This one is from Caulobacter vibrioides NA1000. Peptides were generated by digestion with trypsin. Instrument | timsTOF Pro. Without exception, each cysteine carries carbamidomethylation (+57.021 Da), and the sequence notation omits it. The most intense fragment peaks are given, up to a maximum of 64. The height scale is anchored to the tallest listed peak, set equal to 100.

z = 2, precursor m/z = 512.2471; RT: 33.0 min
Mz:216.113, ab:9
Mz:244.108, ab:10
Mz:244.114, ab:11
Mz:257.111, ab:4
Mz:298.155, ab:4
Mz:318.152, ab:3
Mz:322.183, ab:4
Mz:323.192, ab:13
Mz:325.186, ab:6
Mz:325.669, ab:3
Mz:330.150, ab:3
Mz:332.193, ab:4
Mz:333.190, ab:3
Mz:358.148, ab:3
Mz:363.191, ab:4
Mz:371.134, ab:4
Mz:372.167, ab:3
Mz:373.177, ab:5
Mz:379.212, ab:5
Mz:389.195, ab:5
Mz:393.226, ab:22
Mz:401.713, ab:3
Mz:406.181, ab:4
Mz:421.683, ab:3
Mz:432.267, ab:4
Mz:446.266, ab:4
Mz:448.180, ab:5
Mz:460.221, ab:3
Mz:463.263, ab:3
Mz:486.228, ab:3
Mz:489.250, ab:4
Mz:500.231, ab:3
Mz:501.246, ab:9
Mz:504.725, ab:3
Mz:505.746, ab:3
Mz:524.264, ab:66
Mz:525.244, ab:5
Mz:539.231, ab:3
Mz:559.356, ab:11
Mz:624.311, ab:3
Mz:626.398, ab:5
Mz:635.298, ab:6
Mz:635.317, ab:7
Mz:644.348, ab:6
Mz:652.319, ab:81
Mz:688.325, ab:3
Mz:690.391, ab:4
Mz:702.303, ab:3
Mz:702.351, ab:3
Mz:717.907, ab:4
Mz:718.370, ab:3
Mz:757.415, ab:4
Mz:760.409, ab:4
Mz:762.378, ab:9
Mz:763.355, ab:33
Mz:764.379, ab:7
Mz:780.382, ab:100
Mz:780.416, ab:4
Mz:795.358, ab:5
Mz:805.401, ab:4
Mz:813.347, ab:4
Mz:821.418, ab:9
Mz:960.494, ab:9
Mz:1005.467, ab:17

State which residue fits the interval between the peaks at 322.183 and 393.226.
It works out to 71.043, which fits alanine (A) (residue mass 71.037).

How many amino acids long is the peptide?
Length: 8 residues.

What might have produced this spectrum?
{"GWQQMAFR": "very strong"}

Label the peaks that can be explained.
a(2) (216.11), b(2) (244.11), y(5)-NH3²⁺ (318.15), y(2) (322.18), b(3) (372.17), y(3) (393.23), b(4) (500.23), y(4) (524.26), y(5)-NH3 (635.30), y(5) (652.32), b(6) (702.30), y(6)-NH3 (763.36), y(6) (780.38)

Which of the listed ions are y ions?
y2, y3, y4, y5 and y6.

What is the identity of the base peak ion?
The ion observed at m/z 780.382 is y(6). It represents the last 6 residues (QQMAFR), charge 1+.

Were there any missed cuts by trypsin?
Zero.

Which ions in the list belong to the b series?
b2, b3, b4 and b6.